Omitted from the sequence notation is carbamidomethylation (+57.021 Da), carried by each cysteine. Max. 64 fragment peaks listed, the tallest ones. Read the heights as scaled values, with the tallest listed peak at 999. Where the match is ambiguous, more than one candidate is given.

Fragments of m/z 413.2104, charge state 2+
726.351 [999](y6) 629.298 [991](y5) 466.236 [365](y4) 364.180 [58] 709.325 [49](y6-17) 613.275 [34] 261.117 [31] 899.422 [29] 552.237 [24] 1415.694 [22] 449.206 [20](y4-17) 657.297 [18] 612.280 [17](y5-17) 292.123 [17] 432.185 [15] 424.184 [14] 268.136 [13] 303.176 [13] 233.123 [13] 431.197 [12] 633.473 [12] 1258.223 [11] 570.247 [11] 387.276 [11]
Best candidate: VPYTM(+15.99)AK
How sure: 95%
Molecular formula: C37H60N8O11S; Bond coverage: 3 of 6; From protein: Mitochondrial phosphate carrier protein (PDIGIT_LOCUS9679, A0A9W4XT27); Taxon: Periconia digitata; Measured neutral mass: 824.406 Da; Residues whose order the peaks leave open: T4-K7

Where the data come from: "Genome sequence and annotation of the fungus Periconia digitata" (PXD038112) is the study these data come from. The sample was sourced from Periconia digitata. Sample conditions: strain: Y3 (CNCM I-4278); material: mycelium. Proteolysis was carried out with trypsin. The measurements were made on timsTOF Pro.